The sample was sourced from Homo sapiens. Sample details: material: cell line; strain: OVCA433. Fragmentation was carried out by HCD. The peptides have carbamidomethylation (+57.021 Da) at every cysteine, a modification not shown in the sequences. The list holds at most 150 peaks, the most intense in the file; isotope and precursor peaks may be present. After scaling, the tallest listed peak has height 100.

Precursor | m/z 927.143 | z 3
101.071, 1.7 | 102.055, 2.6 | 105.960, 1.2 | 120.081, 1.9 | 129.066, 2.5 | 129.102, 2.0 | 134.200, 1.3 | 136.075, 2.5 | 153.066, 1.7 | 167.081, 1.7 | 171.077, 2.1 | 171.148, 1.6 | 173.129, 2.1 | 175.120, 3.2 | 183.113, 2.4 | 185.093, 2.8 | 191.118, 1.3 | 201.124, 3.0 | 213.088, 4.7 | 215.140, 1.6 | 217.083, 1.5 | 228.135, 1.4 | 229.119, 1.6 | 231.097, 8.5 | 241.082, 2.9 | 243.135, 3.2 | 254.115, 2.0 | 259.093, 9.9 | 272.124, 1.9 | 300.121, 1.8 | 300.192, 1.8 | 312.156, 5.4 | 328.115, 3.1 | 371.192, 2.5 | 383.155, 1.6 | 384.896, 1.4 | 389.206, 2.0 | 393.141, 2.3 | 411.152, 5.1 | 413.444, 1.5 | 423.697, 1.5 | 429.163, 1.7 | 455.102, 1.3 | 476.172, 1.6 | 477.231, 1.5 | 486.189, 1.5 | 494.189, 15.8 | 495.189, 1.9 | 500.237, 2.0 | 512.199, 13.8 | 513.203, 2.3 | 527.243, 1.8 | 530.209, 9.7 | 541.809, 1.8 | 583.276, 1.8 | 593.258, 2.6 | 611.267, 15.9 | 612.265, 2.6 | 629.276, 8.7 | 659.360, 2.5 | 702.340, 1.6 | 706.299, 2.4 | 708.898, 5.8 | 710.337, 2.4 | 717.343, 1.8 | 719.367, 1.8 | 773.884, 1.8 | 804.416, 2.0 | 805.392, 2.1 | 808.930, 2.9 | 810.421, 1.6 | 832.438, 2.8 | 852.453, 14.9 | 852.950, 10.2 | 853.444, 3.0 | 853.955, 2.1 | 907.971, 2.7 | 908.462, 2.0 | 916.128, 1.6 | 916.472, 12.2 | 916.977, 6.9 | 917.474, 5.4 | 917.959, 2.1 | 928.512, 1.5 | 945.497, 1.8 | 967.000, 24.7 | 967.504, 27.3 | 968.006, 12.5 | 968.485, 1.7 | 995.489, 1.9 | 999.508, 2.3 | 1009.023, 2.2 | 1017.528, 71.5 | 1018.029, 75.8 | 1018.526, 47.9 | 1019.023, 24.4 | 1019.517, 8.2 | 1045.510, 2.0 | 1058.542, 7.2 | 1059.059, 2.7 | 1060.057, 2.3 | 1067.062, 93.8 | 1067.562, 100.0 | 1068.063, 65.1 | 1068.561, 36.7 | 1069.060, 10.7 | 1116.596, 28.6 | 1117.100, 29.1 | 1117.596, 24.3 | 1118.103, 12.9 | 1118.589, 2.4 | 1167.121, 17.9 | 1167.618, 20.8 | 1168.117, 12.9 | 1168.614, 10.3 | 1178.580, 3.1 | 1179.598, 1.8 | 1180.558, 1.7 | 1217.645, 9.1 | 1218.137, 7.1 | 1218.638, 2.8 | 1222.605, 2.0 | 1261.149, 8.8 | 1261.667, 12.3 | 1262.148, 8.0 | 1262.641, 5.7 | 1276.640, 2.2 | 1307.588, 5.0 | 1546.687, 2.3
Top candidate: EESTTVVTTQSAEVGAAETTLTELRR
ID confidence: 0.99
Modifications: none
Cleavages seen: 13 of 25
Protein: Keratin, type I cytoskeletal 18 (KRT18, P05783)
Organism: Homo sapiens
Fragment ions: imm Q (101.071); a1 (102.055); internal GA (129.066); internal TV-CO (173.129); y1 (175.120); internal TV-H2O (183.113); internal TV (201.124); internal TL (215.140); internal ES (217.083); internal VGA (228.135); internal EV (229.119); a2 (231.097); b2-H2O (241.082); internal EL (243.135); internal AAE-H2O (254.115); b2 (259.093); internal AAE (272.124); internal TVV (300.192); b3-H2O (328.115); internal STTV (389.206); b4-H2O (429.163); b5-H2O (530.209); b6-H2O (629.276); y12(2+) (659.360); y13(2+) (708.898); y15(2+) (808.930); y16(2+) (852.453); y16(2+) 13C (852.950); y16(2+) 13C2 (853.444); y17-NH3(2+) (907.971); y17(2+) (916.472); y17(2+) 13C (916.977); y17(2+) 13C2 (917.474); y18(2+) (967.000); y18(2+) 13C (967.504); y18(2+) 13C2 (968.006); y19-NH3(2+) (1009.023); y19(2+) (1017.528); y19(2+) 13C (1018.029); y19(2+) 13C2 (1018.526); y19(2+) 13C3 (1019.023); y20-NH3(2+) (1058.542); y20(2+) (1067.062); y20(2+) 13C (1067.562); y20(2+) 13C2 (1068.063); y20(2+) 13C3 (1068.561); y21(2+) (1116.596); y21(2+) 13C (1117.100); y21(2+) 13C2 (1117.596); y21(2+) 13C3 (1118.103); y22(2+) (1167.121); y22(2+) 13C (1167.618); y22(2+) 13C2 (1168.117); y22(2+) 13C3 (1168.614); y23(2+) (1217.645); y23(2+) 13C (1218.137); y23(2+) 13C2 (1218.638); y24(2+) (1261.149)